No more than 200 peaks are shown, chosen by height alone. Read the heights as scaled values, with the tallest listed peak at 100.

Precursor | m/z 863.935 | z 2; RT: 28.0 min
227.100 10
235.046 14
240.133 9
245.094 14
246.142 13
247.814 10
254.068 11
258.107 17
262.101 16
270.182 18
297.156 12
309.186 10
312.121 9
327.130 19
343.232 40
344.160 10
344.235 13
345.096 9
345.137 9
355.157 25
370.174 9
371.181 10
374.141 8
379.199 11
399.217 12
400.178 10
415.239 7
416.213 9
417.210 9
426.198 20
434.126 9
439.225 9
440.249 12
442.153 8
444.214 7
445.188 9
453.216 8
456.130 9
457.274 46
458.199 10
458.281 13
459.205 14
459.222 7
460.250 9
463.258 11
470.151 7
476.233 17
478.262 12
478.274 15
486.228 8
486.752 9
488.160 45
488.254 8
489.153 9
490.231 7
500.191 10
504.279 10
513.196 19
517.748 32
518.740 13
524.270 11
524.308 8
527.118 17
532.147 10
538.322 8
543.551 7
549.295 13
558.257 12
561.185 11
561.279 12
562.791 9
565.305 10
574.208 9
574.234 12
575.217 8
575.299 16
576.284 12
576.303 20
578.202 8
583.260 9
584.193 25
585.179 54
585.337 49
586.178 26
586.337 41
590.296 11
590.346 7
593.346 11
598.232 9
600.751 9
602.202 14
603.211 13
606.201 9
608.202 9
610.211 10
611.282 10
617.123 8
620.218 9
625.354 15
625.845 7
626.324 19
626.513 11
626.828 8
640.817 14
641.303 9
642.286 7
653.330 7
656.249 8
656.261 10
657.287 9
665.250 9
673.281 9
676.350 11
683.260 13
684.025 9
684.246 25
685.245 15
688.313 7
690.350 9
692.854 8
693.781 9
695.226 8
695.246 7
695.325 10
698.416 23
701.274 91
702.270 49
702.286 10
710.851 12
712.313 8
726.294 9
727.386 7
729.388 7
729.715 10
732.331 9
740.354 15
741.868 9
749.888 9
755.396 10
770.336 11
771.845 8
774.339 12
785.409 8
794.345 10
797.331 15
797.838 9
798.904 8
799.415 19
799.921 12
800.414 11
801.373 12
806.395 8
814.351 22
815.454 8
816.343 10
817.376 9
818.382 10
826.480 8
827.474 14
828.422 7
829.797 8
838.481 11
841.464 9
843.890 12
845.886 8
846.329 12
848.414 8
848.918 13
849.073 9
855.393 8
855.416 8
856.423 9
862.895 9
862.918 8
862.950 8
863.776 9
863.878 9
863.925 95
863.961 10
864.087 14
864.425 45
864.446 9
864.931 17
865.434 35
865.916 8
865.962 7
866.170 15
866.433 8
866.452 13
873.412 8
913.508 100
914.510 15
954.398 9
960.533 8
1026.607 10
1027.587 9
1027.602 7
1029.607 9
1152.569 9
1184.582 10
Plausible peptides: {"AGEDDNVISQIQNPVK": 0.99}
Intensity explained: 33%
Bond coverage: 10 of 15
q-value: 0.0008
Source protein: Vicilin-like (LOC101510695, A0A1S2Y087)
Annotation:
ion	m/z
b3	258.107
y3	343.232
y3+i	344.235
internal-QNPV	439.225
y4-NH3	440.249
y4	457.274
y4+i	458.281
b5-H2O	470.151
b5	488.160
a6	574.208
b6-H2O	584.193
b6-NH3	585.179
y5	585.337
b6-NH3+i	586.178
b6	602.202
b7-H2O	683.260
b7-NH3	684.246
b7-NH3+i	685.245
y6	698.416
b7	701.274
b8-NH3	797.331
b8	814.351
y7	826.480
precursor-NH3²⁺	855.416
precursor²⁺	863.925
precursor²⁺+i	864.425
precursor²⁺+2i	864.931
precursor²⁺+3i	865.434
y8	913.508
y8+i	914.510

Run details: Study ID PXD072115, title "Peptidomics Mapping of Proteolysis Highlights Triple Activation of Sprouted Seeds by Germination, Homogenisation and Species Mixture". Note that the instrument was timsTOF Pro.